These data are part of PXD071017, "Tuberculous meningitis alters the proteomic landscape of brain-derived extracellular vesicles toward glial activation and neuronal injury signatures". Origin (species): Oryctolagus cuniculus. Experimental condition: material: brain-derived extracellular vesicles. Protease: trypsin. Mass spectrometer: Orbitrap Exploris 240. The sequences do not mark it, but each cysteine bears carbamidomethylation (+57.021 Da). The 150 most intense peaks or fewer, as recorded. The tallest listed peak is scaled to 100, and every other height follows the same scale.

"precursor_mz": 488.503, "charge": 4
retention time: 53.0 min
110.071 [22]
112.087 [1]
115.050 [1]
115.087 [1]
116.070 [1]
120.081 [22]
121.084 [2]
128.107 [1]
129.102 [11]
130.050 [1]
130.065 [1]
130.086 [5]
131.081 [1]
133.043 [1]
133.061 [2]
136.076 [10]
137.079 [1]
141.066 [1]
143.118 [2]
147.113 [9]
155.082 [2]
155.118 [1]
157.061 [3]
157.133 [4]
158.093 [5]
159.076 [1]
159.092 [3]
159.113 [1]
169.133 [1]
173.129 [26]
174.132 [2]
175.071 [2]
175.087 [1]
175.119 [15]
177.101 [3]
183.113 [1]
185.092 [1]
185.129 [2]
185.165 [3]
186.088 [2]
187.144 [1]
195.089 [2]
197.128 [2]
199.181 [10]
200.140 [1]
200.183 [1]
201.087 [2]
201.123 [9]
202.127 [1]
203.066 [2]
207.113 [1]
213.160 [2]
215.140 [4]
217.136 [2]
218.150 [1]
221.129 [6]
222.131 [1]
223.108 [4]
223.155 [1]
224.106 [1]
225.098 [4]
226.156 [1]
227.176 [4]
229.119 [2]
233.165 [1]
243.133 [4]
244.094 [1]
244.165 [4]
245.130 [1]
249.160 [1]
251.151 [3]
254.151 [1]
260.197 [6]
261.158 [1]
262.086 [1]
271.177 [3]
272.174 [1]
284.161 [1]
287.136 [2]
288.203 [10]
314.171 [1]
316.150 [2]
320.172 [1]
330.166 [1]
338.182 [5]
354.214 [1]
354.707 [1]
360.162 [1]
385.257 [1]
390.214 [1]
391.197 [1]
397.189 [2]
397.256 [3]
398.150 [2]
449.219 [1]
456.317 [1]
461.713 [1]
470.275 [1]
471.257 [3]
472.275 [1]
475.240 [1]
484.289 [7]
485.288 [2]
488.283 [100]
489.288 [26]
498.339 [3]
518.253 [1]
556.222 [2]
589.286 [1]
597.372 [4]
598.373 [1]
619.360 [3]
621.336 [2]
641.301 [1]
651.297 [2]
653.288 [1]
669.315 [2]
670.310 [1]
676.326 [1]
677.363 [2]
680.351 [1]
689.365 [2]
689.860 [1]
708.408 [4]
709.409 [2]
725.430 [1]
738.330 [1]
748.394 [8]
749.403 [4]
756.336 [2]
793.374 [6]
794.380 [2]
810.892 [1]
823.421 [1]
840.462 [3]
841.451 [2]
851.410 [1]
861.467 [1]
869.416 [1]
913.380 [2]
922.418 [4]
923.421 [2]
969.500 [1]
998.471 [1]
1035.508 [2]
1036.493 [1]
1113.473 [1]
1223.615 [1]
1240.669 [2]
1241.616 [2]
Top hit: ISIEMHGTLEDQLSHLK, 99%
Modified residues: none
Bonds covered: 11 of 16
From protein: Actinin alpha 4 (ACTN4, G1TUC8)
Protein positions: 444-460
Neutral mass: 1949.983 Da
Identified fragments:
m/z 110.071: Imm-H
m/z 129.102: y1-18
m/z 130.086: y1-17
m/z 147.113: y1
m/z 173.129: a2
m/z 174.132: a2 M+1
m/z 183.113: b2-18
m/z 201.123: b2
m/z 202.127: b2 M+1
m/z 260.197: y2
m/z 320.172: internal-LSH-18
m/z 330.166: internal-SIE
m/z 338.182: internal-LSH
m/z 354.214: y6-18(2+)
m/z 354.707: y6-17(2+)
m/z 397.256: y3
m/z 398.150: internal-EMH
m/z 484.289: y4
m/z 485.288: y4 M+1
m/z 597.372: y5
m/z 598.373: y5 M+1
m/z 680.351: y12-18(2+)
m/z 689.365: y12(2+)
m/z 708.408: y6-17
m/z 709.409: y6-17 M+1
m/z 725.430: y6
m/z 810.892: y14-17(2+)
m/z 840.462: y7
m/z 851.410: b8-18
m/z 869.416: b8
m/z 969.500: y8